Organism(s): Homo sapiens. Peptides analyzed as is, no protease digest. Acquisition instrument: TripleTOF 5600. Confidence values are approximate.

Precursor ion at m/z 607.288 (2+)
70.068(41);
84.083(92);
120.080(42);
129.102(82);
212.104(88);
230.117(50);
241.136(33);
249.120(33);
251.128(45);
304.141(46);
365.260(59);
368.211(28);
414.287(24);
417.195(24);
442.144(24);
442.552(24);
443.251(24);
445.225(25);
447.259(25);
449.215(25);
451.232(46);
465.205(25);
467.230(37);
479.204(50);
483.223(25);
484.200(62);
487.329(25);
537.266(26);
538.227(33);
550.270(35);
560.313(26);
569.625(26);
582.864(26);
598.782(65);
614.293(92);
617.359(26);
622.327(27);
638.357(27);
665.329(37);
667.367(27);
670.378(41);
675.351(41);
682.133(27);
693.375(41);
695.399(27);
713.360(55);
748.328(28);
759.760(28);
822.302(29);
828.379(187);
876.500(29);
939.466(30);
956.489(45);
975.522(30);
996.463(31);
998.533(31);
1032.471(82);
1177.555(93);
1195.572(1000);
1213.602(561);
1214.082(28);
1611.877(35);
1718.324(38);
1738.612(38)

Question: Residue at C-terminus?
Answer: Residue: tyrosine (Y).

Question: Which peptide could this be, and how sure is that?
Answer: QEKDVFERY
Confidence: 0.90

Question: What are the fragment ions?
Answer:
467.230 → y3
614.293 → y4
713.360 → y5
828.379 → y6
956.489 → y7
449.215 → y3-H2O
939.466 → y7-NH3
483.223 → b4-H2O
484.200 → b4-NH3
230.117 → a2
598.782 → parent-NH3++
120.080 → Imm-F

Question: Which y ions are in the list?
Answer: y3, y4, y5, y6 and y7.

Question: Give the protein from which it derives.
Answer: Cullin-3 (CUL3, Q13618), residues 423 to 431.